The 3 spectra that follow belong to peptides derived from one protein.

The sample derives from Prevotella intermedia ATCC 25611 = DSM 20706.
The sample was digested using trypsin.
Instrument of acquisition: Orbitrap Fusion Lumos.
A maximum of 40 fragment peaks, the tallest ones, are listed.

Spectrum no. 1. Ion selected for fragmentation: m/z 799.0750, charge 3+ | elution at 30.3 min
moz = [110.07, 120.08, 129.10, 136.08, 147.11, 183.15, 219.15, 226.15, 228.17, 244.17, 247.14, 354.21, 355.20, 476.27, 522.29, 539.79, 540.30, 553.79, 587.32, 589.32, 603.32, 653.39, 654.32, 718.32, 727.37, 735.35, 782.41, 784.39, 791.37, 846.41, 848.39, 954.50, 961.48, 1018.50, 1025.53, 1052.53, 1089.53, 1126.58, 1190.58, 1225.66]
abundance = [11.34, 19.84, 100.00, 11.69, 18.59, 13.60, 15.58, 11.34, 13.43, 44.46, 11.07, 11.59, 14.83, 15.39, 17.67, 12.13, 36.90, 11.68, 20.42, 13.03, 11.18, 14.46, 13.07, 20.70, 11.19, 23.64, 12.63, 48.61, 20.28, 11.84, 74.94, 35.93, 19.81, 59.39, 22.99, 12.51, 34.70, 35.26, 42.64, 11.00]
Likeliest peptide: KVGGDNM[Oxidation]KLFVTAGLGGM[Oxidation]SGAQPK
Conf.: very strong
Annotated peaks: imm(F) = 120.08; y1-H2O = 129.10; y1 = 147.11; internal FV-CO = 219.15; y2-H2O = 226.15; b2 = 228.17; y2 = 244.17; internal FV = 247.14; y3-H2O = 354.21; y3-NH3 = 355.20; b10++ = 553.79; y6 = 587.32; b11++ = 603.32; b7-CH4SO = 654.32; b7 = 718.32; y8-CH4SO = 727.37; y9-CH4SO = 784.39; y8 = 791.37; b8 = 846.41; y9 = 848.39; y11-CH4SO = 954.50; y10 = 961.48; y11 = 1018.50; y12-CH4SO = 1025.53; y12 = 1089.53; y13-CH4SO = 1126.58; y13 = 1190.58; y14-CH4SO = 1225.66

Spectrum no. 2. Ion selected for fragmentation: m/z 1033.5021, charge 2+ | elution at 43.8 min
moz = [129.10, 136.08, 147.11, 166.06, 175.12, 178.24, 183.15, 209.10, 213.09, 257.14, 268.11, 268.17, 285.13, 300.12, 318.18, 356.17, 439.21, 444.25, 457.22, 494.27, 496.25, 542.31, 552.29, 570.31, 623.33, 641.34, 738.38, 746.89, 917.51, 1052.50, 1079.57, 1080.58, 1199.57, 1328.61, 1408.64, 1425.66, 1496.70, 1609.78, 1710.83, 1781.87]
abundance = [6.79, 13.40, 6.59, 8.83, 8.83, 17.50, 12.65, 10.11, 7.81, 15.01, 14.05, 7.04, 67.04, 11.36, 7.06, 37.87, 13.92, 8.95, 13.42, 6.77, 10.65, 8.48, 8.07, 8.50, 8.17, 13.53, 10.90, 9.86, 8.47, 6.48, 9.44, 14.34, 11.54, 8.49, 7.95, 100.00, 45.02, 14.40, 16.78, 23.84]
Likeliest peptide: FHATLAPEFANELETYGR
Conf.: very strong
Annotated peaks: imm(Y) = 136.08; y1 = 175.12; internal HA = 209.10; a2 = 257.14; b2 = 285.13; b3 = 356.17; b4-H2O = 439.21; b4 = 457.22; y4 = 496.25; a5 = 542.31; b5-H2O = 552.29; b5 = 570.31; b6-H2O = 623.33; b6 = 641.34; y9 = 1052.50; y12-NH3 = 1408.64; y12 = 1425.66; y13 = 1496.70; y14 = 1609.78; y15 = 1710.83; y16 = 1781.87

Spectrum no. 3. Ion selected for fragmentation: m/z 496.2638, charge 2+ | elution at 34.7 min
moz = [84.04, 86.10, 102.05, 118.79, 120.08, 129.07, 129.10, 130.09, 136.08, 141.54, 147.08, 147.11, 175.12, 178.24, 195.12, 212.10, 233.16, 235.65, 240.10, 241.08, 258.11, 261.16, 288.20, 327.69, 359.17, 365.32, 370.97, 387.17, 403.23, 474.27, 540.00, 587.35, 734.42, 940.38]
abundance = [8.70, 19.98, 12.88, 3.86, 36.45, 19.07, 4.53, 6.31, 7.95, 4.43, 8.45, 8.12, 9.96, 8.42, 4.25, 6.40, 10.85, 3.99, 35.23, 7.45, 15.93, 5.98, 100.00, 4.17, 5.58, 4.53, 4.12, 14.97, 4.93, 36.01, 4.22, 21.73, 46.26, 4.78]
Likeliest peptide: EQFIADIR
Conf.: very strong
Annotated peaks: imm(E-H2O) = 84.04; imm(L/I) = 86.10; a1 = 102.05; imm(F) = 120.08; y1 = 175.12; internal FI-CO = 233.16; b2-H2O = 240.10; b2-NH3 = 241.08; b2 = 258.11; internal FI = 261.16; y2 = 288.20; b3-H2O = 387.17; y3 = 403.23; y4 = 474.27; y5 = 587.35; y6 = 734.42

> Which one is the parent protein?
Urocanate hydratase (hutU, A0A2A6EE48).

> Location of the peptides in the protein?
EQFIADIR (4-11), FHATLAPEFANELETYGR (58-75), KVGGDNMKLFVTAGLGGMSGAQPK (234-257).

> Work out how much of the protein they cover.
50 of 665 residues, which is 8%.